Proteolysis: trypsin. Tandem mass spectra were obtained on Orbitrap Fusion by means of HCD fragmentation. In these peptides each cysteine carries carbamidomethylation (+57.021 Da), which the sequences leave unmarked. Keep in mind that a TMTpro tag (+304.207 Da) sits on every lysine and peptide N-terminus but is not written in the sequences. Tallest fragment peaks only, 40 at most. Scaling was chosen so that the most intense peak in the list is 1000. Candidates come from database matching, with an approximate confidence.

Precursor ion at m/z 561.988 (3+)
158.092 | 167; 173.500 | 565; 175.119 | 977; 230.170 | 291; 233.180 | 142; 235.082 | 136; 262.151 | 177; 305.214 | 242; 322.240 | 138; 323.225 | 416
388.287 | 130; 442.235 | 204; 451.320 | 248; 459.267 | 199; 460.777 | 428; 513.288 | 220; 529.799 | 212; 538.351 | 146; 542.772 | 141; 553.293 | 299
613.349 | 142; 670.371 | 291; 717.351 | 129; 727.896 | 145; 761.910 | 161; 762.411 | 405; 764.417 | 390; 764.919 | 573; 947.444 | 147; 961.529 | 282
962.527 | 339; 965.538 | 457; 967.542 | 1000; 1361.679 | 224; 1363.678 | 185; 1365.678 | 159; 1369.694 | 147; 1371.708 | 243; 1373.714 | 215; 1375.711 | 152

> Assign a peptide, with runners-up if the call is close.
KTEEENAVR
Confidence in the match: 0.99

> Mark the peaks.
y1-NH3 = 158.092, y1 = 175.119, intact tag = 305.214, y4 = 459.267, b5++ = 613.349, b6++ = 670.371, y6 = 717.351, y8 = 947.444

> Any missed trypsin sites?
1, after K1.

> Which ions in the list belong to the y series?
y1, y4, y6 and y8.

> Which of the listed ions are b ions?
b5 and b6.